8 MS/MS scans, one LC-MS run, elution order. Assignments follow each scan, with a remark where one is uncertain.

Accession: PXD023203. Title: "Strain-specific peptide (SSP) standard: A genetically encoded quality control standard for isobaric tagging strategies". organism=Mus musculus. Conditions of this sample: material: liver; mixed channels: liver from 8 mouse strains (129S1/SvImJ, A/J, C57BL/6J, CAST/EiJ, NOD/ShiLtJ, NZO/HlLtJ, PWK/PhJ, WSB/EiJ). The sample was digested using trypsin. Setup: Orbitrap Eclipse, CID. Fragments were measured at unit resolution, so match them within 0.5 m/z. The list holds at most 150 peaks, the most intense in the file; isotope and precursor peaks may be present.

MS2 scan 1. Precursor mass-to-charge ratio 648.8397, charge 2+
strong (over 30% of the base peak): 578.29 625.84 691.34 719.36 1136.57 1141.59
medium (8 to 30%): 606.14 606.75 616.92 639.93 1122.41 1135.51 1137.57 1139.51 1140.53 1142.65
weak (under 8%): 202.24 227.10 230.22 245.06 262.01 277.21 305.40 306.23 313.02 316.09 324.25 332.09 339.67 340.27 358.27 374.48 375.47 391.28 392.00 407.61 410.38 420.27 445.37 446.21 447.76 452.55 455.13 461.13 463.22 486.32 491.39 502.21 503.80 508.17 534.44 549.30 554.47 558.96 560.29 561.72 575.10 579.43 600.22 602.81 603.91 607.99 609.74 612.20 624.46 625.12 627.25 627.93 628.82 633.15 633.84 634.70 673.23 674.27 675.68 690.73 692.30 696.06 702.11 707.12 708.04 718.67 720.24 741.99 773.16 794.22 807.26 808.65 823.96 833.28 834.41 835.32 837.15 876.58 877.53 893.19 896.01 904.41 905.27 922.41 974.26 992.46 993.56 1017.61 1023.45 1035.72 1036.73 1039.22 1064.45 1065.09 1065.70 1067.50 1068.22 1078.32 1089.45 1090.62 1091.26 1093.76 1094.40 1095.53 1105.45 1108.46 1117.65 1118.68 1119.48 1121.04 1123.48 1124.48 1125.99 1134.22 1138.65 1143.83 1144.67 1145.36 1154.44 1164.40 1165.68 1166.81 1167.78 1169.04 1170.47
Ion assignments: nothing assigned
First choice: no confident match

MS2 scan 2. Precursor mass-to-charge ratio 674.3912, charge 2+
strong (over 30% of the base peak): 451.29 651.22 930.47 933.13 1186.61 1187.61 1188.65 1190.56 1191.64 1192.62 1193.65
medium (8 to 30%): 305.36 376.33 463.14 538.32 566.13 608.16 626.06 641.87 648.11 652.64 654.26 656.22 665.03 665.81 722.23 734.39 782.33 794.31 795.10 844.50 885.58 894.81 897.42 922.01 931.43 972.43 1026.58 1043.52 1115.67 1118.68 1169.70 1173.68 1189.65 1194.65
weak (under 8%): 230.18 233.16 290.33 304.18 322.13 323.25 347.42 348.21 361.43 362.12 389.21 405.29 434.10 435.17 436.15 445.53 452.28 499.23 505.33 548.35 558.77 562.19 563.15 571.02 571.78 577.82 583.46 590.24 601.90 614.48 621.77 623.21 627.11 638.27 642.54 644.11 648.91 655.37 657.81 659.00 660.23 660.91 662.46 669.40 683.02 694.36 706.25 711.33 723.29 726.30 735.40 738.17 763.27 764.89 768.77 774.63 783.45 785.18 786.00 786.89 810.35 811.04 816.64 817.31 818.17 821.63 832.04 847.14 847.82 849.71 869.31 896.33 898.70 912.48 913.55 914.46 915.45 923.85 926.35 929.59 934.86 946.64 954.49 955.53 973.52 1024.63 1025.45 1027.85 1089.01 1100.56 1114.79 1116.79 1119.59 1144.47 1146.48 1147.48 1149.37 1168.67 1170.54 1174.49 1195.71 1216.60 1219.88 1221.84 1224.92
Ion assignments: 376.33 b1, 451.29 y1, 452.28 y1 iso1, 463.14 b2, 566.13 y2, 608.16 b3-H2O, 722.23 y4, 723.29 y4 iso1, 782.33 b5, 885.58 y5, 897.42 b6, 954.49 y6-H2O, 972.43 y6, 973.52 y6 iso1
First choice: [TMTpro]-ASYGVS[Formyl]K[TMTpro]
Confidence in the match: weak, 40%
Alternative assignments: other [weak, 60%]

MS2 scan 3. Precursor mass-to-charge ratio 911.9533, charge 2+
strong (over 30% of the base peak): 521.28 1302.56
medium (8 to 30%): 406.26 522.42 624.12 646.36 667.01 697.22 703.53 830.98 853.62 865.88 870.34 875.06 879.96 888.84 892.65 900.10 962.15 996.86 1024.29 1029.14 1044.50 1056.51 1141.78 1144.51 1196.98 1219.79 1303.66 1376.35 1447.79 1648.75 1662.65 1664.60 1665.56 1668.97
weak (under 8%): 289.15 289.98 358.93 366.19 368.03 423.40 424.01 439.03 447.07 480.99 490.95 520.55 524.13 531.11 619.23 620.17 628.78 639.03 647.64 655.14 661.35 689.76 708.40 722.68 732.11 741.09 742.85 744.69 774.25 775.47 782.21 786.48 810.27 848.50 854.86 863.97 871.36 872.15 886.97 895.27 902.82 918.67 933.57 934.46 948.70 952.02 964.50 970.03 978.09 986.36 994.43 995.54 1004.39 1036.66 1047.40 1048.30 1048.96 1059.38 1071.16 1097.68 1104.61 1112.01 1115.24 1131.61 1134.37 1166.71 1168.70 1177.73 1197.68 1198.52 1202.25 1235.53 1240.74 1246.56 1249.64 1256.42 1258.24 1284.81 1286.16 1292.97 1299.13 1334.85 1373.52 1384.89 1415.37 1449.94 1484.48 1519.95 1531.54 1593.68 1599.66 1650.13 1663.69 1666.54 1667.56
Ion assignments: 289.15 y2, 406.26 b1, 521.28 b2, 522.42 b2 iso1, 646.36 y5, 933.57 b6, 1044.50 b7-H2O, 1104.61 y9, 1177.73 b8, 1302.56 y11, 1303.66 y11 iso1, 1648.75 b12
First choice: [TMTpro]-TDPTTLT[Formyl]DDEINR
Confidence in the match: weak, 50%
Alternative assignments: [TMTpro]-TDPTT[Formyl]LTDDEINR [very weak, 30%]; [TMTpro]-TDPT[Formyl]TLTDDEINR [very weak, 10%]
The site of the modification is ambiguous.
Species: Mus musculus

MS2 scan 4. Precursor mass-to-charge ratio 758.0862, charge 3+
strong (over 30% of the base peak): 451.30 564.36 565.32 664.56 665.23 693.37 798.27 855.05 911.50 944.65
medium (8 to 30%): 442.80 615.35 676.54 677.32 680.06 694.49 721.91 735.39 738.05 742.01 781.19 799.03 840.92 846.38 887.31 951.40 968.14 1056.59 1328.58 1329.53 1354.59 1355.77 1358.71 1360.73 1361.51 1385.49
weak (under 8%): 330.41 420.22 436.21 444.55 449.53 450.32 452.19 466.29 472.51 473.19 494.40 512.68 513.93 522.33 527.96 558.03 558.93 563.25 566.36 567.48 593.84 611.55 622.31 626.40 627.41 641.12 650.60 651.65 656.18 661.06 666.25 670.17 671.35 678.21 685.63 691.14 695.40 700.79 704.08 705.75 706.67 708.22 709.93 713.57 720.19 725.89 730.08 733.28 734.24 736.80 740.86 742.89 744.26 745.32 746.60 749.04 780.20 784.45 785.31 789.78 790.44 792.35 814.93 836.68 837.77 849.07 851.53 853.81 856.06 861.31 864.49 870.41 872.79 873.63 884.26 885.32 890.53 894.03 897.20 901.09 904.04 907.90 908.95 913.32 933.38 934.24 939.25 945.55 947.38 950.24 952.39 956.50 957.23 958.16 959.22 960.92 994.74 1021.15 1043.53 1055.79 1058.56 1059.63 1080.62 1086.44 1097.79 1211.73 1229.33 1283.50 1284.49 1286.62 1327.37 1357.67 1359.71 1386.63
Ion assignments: 451.30 y1, 452.19 y1 iso1, 564.36 y2, 565.32 y2 iso1, 615.35 b8++, 664.56 b9++, 677.32 y3, 678.21 y3 iso1, 693.37 b10++, 742.01 b11++, 790.44 y4, 798.27 b12++, 846.38 b13-NH3++ or b13-H2O++, 855.05 b13++, 911.50 b14++, 944.65 y6, 945.55 y6 iso1, 1328.58 b9, 1329.53 b9 iso1, 1385.49 b10, 1386.63 b10 iso1
First choice: [TMTpro]-HNEET[Formyl]GDNVGPLIIK[TMTpro]
Confidence in the match: moderate, 75%
Alternative assignments: other [very weak, 25%]

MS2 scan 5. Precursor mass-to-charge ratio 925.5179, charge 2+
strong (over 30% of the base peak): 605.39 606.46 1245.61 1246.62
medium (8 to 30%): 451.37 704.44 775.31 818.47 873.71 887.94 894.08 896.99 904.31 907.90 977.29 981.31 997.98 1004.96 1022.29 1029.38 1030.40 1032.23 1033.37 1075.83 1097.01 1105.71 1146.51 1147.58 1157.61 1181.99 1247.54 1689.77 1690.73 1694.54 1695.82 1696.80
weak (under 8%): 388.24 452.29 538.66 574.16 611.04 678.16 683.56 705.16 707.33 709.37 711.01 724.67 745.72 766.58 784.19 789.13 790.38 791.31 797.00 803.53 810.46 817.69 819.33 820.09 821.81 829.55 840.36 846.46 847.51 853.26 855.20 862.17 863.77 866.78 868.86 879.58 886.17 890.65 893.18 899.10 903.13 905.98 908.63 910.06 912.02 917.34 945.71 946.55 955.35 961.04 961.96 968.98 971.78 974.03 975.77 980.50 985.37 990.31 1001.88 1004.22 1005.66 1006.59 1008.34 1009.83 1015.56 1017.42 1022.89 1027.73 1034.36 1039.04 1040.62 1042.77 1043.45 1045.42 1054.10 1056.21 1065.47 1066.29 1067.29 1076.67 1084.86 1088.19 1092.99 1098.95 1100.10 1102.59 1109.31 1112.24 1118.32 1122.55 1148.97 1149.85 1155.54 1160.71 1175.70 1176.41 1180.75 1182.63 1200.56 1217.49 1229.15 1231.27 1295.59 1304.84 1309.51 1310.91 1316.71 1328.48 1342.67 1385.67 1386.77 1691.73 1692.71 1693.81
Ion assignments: 451.37 y1, 452.29 y1 iso1, 605.39 y3, 606.46 y3 iso1, 704.44 y4, 775.31 y5, 790.38 a5, 818.47 b5, 819.33 b5 iso1, 846.46 y6, 847.51 y6 iso1, 1146.51 b8, 1245.61 b9, 1246.62 y9, 1247.54 y9 iso1, 1342.67 b10
First choice: [TMTpro]-DSPS[Formyl]VWAAVPGK[TMTpro]
Confidence in the match: weak, 50%
Alternative assignments: [TMTpro]-DS[Formyl]PSVWAAVPGK[TMTpro] [weak, 40%]; other [very weak, 10%]
The site of the modification is ambiguous.
Species: Mus musculus

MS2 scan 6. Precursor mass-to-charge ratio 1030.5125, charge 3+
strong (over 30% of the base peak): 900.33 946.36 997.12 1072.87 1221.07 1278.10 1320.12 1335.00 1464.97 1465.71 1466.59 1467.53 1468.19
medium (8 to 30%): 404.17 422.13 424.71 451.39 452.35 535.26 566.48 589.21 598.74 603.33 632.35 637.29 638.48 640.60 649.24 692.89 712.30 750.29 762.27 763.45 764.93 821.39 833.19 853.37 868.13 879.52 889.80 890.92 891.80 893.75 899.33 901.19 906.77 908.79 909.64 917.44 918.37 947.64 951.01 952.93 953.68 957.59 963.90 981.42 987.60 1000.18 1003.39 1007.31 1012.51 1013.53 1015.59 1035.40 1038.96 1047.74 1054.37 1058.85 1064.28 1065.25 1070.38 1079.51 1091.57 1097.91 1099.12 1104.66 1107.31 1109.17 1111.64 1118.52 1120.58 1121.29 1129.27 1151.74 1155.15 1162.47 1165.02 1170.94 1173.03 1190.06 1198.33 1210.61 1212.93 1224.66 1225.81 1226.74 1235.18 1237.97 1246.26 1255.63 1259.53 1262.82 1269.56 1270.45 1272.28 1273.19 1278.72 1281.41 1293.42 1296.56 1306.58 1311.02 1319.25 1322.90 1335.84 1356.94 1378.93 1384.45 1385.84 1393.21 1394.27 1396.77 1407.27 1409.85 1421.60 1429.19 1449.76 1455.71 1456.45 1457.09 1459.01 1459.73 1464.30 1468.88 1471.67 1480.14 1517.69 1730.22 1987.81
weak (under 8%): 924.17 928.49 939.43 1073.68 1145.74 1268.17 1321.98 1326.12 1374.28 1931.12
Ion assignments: 451.39 y1, 535.26 b2, 649.24 b3, 900.33 b13++, 928.49 b6-H2O, 946.36 b6, 1000.18 b15++, 1072.87 y16++, 1091.57 y7, 1129.27 y17++, 1221.07 y19++, 1278.10 y20++, 1320.12 b21++, 1517.69 y11
First choice: [TMTpro]-DDNPSLPPFERPEAEAMCTSFK[TMTpro]
Confidence in the match: very strong, 99%
Alternative assignments: -
Modified residues: a TMTpro tag on the N-terminus and a TMTpro tag on K22; Mass error: +0.8 ppm; Share of listed intensity explained: 17%; Bond coverage: 8 of 21; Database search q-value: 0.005; Species: Mus musculus; Order not shown by the fragments: D1-D2, P4-S5, P7-R11, P12-E13, A14-E15, A16-F21

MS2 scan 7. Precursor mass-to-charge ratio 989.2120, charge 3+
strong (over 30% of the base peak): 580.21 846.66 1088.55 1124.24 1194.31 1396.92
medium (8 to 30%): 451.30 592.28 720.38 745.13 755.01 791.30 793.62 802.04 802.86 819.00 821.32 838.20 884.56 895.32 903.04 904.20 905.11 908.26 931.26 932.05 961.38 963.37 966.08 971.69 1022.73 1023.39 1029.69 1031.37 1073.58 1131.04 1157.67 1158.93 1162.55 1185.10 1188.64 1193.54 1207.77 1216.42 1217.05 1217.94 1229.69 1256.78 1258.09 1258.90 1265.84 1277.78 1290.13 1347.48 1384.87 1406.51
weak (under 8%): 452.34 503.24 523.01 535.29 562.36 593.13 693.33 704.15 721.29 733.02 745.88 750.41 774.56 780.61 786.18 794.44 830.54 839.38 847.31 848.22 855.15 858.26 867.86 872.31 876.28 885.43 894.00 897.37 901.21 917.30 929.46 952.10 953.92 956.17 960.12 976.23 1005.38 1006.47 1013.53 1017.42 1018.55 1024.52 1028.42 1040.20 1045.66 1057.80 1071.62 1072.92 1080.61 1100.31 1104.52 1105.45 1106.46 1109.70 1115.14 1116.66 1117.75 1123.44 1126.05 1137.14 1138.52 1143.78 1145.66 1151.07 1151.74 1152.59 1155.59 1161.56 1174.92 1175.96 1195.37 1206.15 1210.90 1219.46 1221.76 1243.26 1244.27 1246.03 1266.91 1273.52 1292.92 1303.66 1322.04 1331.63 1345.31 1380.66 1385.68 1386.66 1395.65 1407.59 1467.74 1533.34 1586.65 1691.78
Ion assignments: 451.30 y1, 452.34 y1 iso1, 503.24 b2, 580.21 y2, 693.33 y3, 791.30 y11++, 793.62 b12++, 821.32 y4, 846.66 y12-H2O++, 929.46 b6, 961.38 y14++, 1023.39 y6, 1024.52 y6 iso1, 1029.69 b16++, 1152.59 y7, 1157.67 b8, 1193.54 b19++, 1256.78 b9, 1258.09 b20++, 1265.84 y8, 1266.91 y8 iso1, 1380.66 y9, 1384.87 b10, 1385.68 b10 iso1, 1467.74 y10
First choice: [TMTpro]-VVELLADIVQNSS[Formyl]LEDSQIEK[TMTpro]
Confidence in the match: moderate, 80%
Alternative assignments: [TMTpro]-VVELLADIVQNS[Formyl]SLEDSQIEK[TMTpro] [very weak, 5%]
The site of the modification is ambiguous.
Species: Mus musculus

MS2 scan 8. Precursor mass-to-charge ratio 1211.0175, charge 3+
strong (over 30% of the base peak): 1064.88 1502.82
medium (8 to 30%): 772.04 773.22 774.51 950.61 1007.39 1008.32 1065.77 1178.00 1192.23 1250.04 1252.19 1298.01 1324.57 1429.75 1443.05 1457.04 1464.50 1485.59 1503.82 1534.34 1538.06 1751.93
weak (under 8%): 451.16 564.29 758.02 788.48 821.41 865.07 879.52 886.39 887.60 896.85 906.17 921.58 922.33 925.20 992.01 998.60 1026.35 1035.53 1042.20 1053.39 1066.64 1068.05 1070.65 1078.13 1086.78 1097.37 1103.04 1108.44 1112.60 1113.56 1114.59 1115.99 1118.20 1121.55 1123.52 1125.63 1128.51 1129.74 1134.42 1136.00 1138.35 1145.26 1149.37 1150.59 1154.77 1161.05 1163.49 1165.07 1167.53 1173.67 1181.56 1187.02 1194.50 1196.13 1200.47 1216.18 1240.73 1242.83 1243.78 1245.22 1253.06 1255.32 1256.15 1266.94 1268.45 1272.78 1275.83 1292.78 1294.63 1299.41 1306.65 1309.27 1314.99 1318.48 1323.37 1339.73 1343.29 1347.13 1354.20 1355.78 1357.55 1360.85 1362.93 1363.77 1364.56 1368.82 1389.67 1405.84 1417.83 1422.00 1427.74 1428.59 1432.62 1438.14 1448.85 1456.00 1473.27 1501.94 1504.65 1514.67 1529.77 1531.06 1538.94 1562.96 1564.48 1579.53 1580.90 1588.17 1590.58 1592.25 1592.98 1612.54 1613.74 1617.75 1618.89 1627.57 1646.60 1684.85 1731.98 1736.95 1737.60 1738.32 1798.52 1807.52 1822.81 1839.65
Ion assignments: 564.29 y2, 772.04 b11++, 774.51 y4, 788.48 b5, 887.60 b6, 950.61 b14++, 1007.39 b15++, 1064.88 b16++, 1129.74 b8, 1298.01 b21++, 1502.82 y11, 1503.82 y11 iso1
First choice: [TMTpro]-ADIALVELLYHVEELDPGVVDNFPLLK[TMTpro] via the M+1 peak
Confidence in the match: strong, 95%
Alternative assignments: -
Modified residues: a TMTpro tag on the N-terminus and a TMTpro tag on K27; Share of listed intensity explained: 24%; Bond coverage: 10 of 26; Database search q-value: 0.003; Species: Mus musculus; Order not shown by the fragments: A1-L5, E7-L8, L9-H11, V12-E14, P17-D21, N22-F23, P24-L25, L26-K27